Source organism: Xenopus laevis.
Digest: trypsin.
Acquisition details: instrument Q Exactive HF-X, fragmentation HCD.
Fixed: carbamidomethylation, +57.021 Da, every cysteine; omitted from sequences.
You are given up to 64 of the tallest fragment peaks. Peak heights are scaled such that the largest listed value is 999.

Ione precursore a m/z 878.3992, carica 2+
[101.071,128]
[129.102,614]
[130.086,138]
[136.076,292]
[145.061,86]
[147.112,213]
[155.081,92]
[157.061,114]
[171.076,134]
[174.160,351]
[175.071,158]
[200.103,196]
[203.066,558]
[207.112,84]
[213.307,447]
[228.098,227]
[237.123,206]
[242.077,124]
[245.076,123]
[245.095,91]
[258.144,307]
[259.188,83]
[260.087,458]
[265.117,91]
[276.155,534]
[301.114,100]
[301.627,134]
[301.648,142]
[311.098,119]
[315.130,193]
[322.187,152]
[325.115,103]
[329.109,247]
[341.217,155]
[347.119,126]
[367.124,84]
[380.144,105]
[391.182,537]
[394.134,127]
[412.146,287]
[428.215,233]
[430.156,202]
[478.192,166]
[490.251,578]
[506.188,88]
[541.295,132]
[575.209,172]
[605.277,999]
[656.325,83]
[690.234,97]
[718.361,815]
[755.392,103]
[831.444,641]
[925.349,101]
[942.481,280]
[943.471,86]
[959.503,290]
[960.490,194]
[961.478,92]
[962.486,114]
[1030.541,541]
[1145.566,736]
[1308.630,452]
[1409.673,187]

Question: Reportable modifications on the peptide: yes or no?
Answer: No modifications to list.

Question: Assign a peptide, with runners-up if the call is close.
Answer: SDGSTYDAQIIDVDEK
Match confidence: very strong, 99%

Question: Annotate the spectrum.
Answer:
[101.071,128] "immonium Q"
[129.102,614] "y1-H2O"
[130.086,138] "y1-NH3"
[136.076,292] "immonium Y"
[145.061,86] "internal-GS"
[147.112,213] "y1"
[155.081,92] "n/a"
[157.061,114] "n/a"
[171.076,134] "n/a"
[174.160,351] "n/a"
[175.071,158] "a2"
[200.103,196] "internal-AQ"
[203.066,558] "b2"
[207.112,84] "n/a"
[213.307,447] "n/a"
[228.098,227] "n/a"
[237.123,206] "internal-TY-CO"
[242.077,124] "b3-H2O"
[245.076,123] "internal-DE"
[245.095,91] "n/a"
[258.144,307] "y2-H2O"
[259.188,83] "n/a"
[260.087,458] "b3"
[265.117,91] "internal-TY"
[276.155,534] "y2"
[301.114,100] "n/a"
[301.627,134] "n/a"
[301.648,142] "n/a"
[311.098,119] "n/a"
[315.130,193] "internal-DAQ"
[322.187,152] "n/a"
[325.115,103] "n/a"
[329.109,247] "b4-H2O"
[341.217,155] "n/a"
[347.119,126] "b4"
[367.124,84] "n/a"
[380.144,105] "internal-TYD"
[391.182,537] "y3"
[394.134,127] "n/a"
[412.146,287] "n/a"
[428.215,233] "internal-DAQI"
[430.156,202] "b5-H2O"
[478.192,166] "internal-YDAQ"
[490.251,578] "y4"
[506.188,88] "n/a"
[541.295,132] "n/a"
[575.209,172] "n/a"
[605.277,999] "y5"
[656.325,83] "n/a"
[690.234,97] "n/a"
[718.361,815] "y6"
[755.392,103] "n/a"
[831.444,641] "y7"
[925.349,101] "b9"
[942.481,280] "y8-NH3"
[943.471,86] "n/a"
[959.503,290] "y8"
[960.490,194] "n/a"
[961.478,92] "n/a"
[962.486,114] "n/a"
[1030.541,541] "y9"
[1145.566,736] "y10"
[1308.630,452] "y11"
[1409.673,187] "y12"

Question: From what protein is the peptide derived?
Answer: Serine protease HTRA1 (htra1, A6YFB5), residues 212 to 227; the same sequence is also encoded elsewhere (other genes: 2).

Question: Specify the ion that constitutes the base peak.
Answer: At m/z 605.277 the ion is y5, which denotes the last 5 residues (DVDEK), charge 1+.

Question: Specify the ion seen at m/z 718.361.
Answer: The ion observed at m/z 718.361 is y6. It represents the last 6 residues (IDVDEK), charge 1+.